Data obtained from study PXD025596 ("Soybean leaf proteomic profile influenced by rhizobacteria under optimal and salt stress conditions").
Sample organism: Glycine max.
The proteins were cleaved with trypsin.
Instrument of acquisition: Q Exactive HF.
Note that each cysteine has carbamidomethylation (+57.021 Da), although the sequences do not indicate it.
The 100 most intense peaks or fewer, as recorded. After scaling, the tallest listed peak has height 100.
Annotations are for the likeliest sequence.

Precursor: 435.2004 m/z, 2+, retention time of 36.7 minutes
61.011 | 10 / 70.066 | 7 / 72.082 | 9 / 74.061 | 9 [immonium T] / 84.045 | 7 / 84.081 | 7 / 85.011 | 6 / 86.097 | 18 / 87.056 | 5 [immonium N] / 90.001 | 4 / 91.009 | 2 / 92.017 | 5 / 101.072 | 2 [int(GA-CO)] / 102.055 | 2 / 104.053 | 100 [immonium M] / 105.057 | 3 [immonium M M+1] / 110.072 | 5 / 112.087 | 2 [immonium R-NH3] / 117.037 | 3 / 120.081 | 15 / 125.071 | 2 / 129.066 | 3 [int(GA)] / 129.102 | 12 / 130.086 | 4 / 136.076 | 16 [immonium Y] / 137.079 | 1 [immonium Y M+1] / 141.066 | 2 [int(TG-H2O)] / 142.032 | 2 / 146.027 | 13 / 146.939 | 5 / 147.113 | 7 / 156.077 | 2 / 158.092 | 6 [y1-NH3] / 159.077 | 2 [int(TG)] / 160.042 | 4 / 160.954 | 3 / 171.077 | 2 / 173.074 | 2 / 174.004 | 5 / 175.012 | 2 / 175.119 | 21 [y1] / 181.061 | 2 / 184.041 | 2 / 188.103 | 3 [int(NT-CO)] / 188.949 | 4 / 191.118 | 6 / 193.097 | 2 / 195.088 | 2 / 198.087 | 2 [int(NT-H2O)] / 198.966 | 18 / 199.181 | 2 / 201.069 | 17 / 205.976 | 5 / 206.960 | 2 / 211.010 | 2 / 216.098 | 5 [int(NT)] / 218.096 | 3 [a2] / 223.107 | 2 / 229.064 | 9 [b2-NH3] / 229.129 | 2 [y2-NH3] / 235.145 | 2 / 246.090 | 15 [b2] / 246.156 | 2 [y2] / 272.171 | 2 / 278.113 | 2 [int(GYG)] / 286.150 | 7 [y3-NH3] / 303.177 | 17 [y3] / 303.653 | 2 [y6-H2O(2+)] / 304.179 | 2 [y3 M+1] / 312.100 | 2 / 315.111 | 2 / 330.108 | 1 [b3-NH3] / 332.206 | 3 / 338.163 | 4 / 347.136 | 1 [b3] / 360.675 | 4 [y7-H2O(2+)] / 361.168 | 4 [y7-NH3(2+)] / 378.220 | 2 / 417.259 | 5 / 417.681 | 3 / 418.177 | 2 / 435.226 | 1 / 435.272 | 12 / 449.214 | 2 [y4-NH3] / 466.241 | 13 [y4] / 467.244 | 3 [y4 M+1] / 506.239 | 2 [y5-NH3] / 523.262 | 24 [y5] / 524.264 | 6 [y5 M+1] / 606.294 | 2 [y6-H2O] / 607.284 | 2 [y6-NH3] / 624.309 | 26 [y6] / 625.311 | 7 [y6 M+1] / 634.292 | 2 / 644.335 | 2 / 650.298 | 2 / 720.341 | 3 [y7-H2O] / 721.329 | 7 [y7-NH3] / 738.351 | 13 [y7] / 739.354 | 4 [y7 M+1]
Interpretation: MNTGYGAR
Probability: 99%
Modifications: none | Calculated mass: 868.3861 Da | Intensity explained: 57% | Cleavages seen: 7 of 7 | Observed mass: 868.386 Da | Stretches of unproven order: none